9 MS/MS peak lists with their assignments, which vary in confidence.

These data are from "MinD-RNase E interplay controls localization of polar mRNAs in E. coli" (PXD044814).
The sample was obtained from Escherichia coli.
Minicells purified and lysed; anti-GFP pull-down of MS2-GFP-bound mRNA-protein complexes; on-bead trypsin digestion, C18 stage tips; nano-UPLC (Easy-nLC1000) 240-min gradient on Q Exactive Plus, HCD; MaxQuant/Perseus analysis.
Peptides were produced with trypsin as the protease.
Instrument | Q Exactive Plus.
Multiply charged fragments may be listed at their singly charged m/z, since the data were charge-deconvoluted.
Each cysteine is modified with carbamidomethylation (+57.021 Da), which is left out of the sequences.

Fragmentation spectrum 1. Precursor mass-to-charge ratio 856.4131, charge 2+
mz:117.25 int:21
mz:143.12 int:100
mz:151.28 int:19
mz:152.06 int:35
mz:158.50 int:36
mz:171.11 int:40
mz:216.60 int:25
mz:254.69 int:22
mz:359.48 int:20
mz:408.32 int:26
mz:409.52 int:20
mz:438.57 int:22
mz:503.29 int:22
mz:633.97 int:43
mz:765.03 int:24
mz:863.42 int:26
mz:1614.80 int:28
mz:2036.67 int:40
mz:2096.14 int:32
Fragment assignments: nothing assigned
Peptide call: no confident match

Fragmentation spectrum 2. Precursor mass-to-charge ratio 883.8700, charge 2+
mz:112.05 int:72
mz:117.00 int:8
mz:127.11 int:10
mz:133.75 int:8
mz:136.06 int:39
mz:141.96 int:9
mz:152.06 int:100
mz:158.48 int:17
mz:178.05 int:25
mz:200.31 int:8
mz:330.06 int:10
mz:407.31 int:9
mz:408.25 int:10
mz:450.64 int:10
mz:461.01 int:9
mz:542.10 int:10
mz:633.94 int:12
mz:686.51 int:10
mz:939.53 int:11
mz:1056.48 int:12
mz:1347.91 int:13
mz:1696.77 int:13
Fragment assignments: nothing assigned
Peptide call: no confident match

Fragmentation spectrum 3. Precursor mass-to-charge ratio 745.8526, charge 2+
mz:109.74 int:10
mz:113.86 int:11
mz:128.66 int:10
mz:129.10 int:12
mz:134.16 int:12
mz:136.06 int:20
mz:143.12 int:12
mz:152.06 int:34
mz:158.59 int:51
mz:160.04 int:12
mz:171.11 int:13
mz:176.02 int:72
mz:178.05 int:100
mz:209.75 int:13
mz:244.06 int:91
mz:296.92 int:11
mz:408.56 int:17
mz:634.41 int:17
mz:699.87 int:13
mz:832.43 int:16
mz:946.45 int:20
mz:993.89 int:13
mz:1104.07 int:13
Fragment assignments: 129.10 is y1-H2O
Peptide call: KTYM[Oxidation]SDCLKNSK [possible, 60%]

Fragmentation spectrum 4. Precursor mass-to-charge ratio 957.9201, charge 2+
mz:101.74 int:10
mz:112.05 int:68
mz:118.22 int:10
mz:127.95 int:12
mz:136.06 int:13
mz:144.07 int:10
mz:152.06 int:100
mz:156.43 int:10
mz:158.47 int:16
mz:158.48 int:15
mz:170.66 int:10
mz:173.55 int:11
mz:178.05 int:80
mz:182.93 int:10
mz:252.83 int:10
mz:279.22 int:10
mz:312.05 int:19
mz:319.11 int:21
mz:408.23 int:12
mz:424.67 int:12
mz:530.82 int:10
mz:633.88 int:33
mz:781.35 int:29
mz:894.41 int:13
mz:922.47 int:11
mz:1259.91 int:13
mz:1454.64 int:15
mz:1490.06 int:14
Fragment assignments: nothing assigned
Peptide call: unknown

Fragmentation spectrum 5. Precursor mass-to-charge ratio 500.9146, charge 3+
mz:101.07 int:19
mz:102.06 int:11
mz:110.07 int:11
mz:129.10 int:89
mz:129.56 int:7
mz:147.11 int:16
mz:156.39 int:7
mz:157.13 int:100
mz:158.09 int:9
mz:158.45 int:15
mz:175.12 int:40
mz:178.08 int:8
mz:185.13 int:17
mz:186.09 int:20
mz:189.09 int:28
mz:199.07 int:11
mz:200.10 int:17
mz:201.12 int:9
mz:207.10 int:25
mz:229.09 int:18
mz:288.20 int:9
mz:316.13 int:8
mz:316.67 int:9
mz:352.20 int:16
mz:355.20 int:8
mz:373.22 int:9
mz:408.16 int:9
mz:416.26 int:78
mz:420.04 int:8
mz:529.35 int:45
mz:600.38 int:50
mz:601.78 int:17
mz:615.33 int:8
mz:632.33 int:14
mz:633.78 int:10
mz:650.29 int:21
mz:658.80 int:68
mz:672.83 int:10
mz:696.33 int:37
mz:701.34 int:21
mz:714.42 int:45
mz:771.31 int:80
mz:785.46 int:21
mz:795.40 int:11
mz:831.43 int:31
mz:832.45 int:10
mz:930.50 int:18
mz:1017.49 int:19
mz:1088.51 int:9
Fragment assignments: 102.06 is imm(E), 129.10 is y1-H2O, 147.11 is y1, 157.13 is a2, 185.13 is b2, 601.78 is y10^2, 650.29 is y11-NH3^2, 658.80 is y11^2, 1017.49 is y8, 1088.51 is y9
Peptide call: ALNNATFSKDYEK [likely, 70%]

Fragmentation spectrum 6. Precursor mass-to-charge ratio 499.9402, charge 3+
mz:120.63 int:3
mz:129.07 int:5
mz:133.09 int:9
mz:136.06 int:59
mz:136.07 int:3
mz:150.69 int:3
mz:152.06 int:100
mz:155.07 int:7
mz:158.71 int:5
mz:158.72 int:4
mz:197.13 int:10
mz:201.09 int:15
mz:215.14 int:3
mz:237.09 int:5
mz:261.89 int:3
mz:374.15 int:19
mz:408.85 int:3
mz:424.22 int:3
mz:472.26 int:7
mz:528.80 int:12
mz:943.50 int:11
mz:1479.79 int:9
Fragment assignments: 472.26 is y7^2, 528.80 is y8^2, 943.50 is y7
Peptide call: RGDLLFFHIHSR [possible, 45%]

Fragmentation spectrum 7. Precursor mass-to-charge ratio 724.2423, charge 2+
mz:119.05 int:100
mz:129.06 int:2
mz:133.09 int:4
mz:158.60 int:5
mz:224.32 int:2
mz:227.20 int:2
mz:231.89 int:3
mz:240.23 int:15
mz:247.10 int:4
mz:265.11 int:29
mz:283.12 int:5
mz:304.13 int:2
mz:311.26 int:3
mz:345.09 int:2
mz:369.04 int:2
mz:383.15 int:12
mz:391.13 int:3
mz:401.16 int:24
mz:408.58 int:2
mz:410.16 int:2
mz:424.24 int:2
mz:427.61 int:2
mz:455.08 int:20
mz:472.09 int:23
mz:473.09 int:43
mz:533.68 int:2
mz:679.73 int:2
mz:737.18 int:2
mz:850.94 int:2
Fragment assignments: nothing assigned
Peptide call: none found

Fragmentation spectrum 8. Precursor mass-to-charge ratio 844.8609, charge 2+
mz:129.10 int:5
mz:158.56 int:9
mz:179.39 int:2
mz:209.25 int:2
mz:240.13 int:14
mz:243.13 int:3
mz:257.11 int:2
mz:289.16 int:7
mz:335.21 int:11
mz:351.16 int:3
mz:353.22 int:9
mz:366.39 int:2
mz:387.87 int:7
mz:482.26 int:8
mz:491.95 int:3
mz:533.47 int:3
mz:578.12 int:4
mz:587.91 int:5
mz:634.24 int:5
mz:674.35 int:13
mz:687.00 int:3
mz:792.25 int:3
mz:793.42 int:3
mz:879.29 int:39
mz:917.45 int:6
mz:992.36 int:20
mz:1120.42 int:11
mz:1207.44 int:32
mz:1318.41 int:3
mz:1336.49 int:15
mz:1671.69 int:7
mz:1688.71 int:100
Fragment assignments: 289.16 is y2, 1207.44 is y10-NH3, 1688.71 is precursor
Peptide call: VHDLNEDAEFDDNR [unlikely, 25%]

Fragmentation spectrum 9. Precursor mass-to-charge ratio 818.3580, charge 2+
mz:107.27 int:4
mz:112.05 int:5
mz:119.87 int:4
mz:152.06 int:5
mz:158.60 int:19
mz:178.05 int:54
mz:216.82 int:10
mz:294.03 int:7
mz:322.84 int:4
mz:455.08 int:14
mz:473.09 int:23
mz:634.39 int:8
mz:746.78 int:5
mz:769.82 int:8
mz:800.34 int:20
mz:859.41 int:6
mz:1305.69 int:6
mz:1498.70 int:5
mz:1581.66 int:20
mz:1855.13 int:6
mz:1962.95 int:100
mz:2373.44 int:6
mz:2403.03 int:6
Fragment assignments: nothing assigned
Peptide call: none found